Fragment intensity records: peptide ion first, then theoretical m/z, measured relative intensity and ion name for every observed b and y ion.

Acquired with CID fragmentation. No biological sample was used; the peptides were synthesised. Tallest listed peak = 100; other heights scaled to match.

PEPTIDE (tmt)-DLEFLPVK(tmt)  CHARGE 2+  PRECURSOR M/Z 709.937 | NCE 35
343.24=2 <y4²⁺>
345.20=21 <b1>
376.28=56 <y1>
458.28=12 <b2>
475.34=5 <y2>
572.40=100 <y3>
587.32=46 <b3>
685.48=26 <y4>
734.39=39 <b4>
832.55=27 <y5>
847.48=74 <b5>
944.53=6 <b6>
961.59=11 <y6>
1043.60=20 <b7>
1074.68=12 <y7>

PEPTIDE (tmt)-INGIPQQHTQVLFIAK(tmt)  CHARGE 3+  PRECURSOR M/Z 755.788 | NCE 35
343.25=3 <b1>
354.24=4 <y4²⁺>
376.28=19 <y1>
447.31=40 <y2>
457.30=2 <b2>
514.32=4 <b3>
559.32=20 <b8²⁺>
560.40=42 <y3>
609.84=31 <b9²⁺>
627.40=45 <b4>
643.40=11 <y9²⁺>
673.87=56 <b10²⁺>
707.47=68 <y4>
723.41=100 <b11²⁺>
724.46=15 <b5>
771.45=13 <y11²⁺>
779.95=76 <b12²⁺>
820.55=83 <y5>
852.51=8 <b6>
853.48=80 <b13²⁺>
905.03=4 <y14²⁺>
910.03=36 <b14²⁺>
919.62=22 <y6>
945.54=24 <b15²⁺>
962.05=6 <y15²⁺>
980.57=17 <b7>
1047.68=19 <y7>
1117.63=4 <b8>
1148.72=9 <y8>
1218.68=2 <b9>
1285.78=1 <y9>

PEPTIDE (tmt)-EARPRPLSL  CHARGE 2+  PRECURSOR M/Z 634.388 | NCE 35
219.13=1 <y2>
332.22=1 <y3>
359.21=25 <b1>
420.26=24 <b5²⁺>
429.27=8 <y4>
430.25=4 <b2>
455.29=100 <y8²⁺>
468.78=1 <b6²⁺>
525.32=14 <b7²⁺>
568.84=20 <b8²⁺>
585.37=2 <y5>
586.35=19 <b3>
682.42=40 <y6>
683.40=5 <b4>
838.53=2 <y7>
839.50=10 <b5>
909.56=34 <y8>

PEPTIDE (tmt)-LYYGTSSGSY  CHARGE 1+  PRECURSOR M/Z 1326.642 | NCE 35
500.20=2 <y5>
506.32=100 <b2>
601.25=2 <y6>
658.27=4 <y7>
669.38=86 <b3>
726.40=55 <b4>
821.33=8 <y8>
827.45=66 <b5>
914.48=46 <b6>
984.39=92 <y9>
1001.51=34 <b7>
1058.54=33 <b8>
1145.57=50 <b9>

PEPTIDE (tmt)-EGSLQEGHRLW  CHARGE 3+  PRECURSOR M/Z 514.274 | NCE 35
205.10=11 <y1>
306.17=16 <y4²⁺>
318.18=8 <y2>
334.68=28 <y5²⁺>
359.21=4 <b1>
399.21=18 <y6²⁺>
416.23=3 <b2>
463.24=10 <y7²⁺>
474.28=25 <y3>
503.27=100 <b3>
534.27=13 <b8²⁺>
563.29=2 <y9²⁺>
591.80=7 <y10²⁺>
611.34=36 <y4>
612.32=64 <b9²⁺>
616.35=86 <b4>
668.36=96 <y5>
744.41=28 <b5>
797.41=58 <y6>
873.45=14 <b6>
925.46=4 <y7>
930.47=8 <b7>

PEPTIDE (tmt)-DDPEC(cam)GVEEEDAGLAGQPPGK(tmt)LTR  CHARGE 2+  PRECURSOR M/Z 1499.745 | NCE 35
460.22=14 <b2>
686.32=2 <b4>
746.51=1 <y4>
747.95=1 <y13²⁺>
846.35=1 <b5>
900.58=3 <y6>
903.37=2 <b6>
997.64=35 <y7>
999.03=9 <y17²⁺>
1002.44=3 <b7>
1077.07=1 <y19²⁺>
1125.69=2 <y8>
1131.48=5 <b8>
1157.09=4 <y20²⁺>
1182.72=7 <y9>
1221.61=2 <y21²⁺>
1253.75=7 <y10>
1260.53=6 <b9>
1270.14=100 <y22²⁺>
1305.62=1 <b21²⁺>
1327.65=25 <y23²⁺>
1362.17=1 <b22²⁺>
1366.84=3 <y11>
1389.57=6 <b10>
1412.69=3 <b23²⁺>
1423.86=6 <y12>
1494.90=5 <y13>
1504.59=4 <b11>
1575.63=5 <b12>
1609.92=10 <y14>
1632.65=2 <b13>
1738.96=4 <y15>
1745.74=4 <b14>
1816.77=4 <b15>
1868.01=6 <y16>
1873.80=3 <b16>
1997.05=3 <y17>

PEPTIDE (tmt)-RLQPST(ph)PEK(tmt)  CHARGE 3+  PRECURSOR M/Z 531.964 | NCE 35
301.69=3 <y3²⁺>
314.21=7 <b3²⁺>
362.74=1 <b4²⁺>
376.28=5 <y1>
406.25=2 <b5²⁺>
484.24=3 <y6²⁺>
496.76=2 <b6²⁺>
499.36=100 <b2>
505.32=21 <y2>
602.37=62 <y3>
627.41=3 <b3>
967.47=1 <y6>

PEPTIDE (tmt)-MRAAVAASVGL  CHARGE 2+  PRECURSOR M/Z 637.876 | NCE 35
189.12=2 <y2>
288.19=2 <y3>
361.21=1 <b1>
375.22=1 <y4>
379.73=4 <b5²⁺>
415.25=8 <b6²⁺>
446.26=1 <y5>
450.77=20 <b7²⁺>
494.28=100 <b8²⁺>
517.30=3 <y6>
543.82=63 <b9²⁺>
572.33=82 <b10²⁺>
588.35=6 <b3>
616.37=11 <y7>
659.39=2 <b4>
758.44=7 <y9>
829.49=9 <b6>
900.53=15 <b7>
914.54=2 <y10>
987.56=26 <b8>
1086.63=6 <b9>
1143.65=3 <b10>

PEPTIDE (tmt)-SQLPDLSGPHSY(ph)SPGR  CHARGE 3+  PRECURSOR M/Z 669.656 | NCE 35
232.14=1 <y2>
317.20=3 <b1>
329.19=7 <y3>
330.13=2 <y5²⁺>
416.23=14 <y4>
445.26=13 <b2>
490.70=39 <y8²⁺>
519.21=25 <y9²⁺>
558.34=33 <b3>
619.27=99 <y11²⁺>
631.34=70 <b10²⁺>
655.40=16 <b4>
659.25=33 <y5>
674.86=3 <b11²⁺>
676.79=12 <y12²⁺>
725.31=13 <y13²⁺>
746.29=48 <y6>
770.42=100 <b5>
796.37=9 <b12²⁺>
839.89=38 <b13²⁺>
845.88=6 <y15²⁺>
883.35=31 <y7>
888.41=11 <b14²⁺>
916.92=22 <b15²⁺>
970.54=21 <b7>
980.40=9 <y8>
1027.56=24 <b8>
1037.42=7 <y9>
1124.45=9 <y10>
1237.54=1 <y11>

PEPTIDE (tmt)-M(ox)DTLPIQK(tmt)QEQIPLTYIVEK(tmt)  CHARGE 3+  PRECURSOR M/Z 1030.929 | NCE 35
376.28=11 <y1>
505.32=11 <y2>
604.39=11 <y3>
706.36=11 <b4>
717.47=11 <y4>
829.96=6 <b10²⁺>
880.53=11 <y5>
893.99=39 <b11²⁺>
950.53=44 <b12²⁺>
981.58=11 <y6>
999.06=11 <b13²⁺>
1088.14=6 <y14²⁺>
1191.72=100 <y8>
1193.21=78 <y16²⁺>
1244.20=6 <b17²⁺>
1249.75=11 <y17²⁺>
1300.28=33 <y18²⁺>
1304.80=11 <y9>
1358.26=11 <b19²⁺>
1432.86=11 <y10>

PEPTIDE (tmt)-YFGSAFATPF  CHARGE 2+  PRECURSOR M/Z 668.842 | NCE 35
263.14=50 <y2>
364.19=7 <y3>
393.23=1 <b1>
435.22=2 <y4>
540.30=1 <b2>
582.29=3 <y5>
597.32=1 <b3>
653.33=2 <y6>
755.39=3 <b5>
902.46=5 <b6>
973.50=11 <b7>
1074.55=100 <b8>

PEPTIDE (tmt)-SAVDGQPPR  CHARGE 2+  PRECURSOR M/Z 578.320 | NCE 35
175.12=6 <y1>
272.17=3 <y2>
317.20=5 <b1>
335.17=1 <y6²⁺>
369.22=14 <y3>
384.70=2 <y7²⁺>
388.24=10 <b2>
487.31=15 <b3>
497.28=3 <y4>
554.30=100 <y5>
602.33=89 <b4>
659.36=3 <b5>
669.33=14 <y6>
768.40=4 <y7>
787.41=22 <b6>
839.44=4 <y8>
884.47=1 <b7>
981.52=5 <b8>

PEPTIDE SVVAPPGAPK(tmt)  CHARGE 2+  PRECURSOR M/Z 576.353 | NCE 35
187.11=1 <b2>
286.18=4 <b3>
349.72=1 <y5²⁺>
357.21=9 <b4>
376.28=8 <y1>
398.25=100 <y6²⁺>
433.77=10 <y7²⁺>
454.27=2 <b5>
473.33=11 <y2>
483.30=4 <y8²⁺>
544.37=8 <y3>
551.32=2 <b6>
601.39=1 <y4>
608.34=1 <b7>
679.38=9 <b8>
698.44=3 <y5>
776.43=1 <b9>
795.49=23 <y6>
866.53=1 <y7>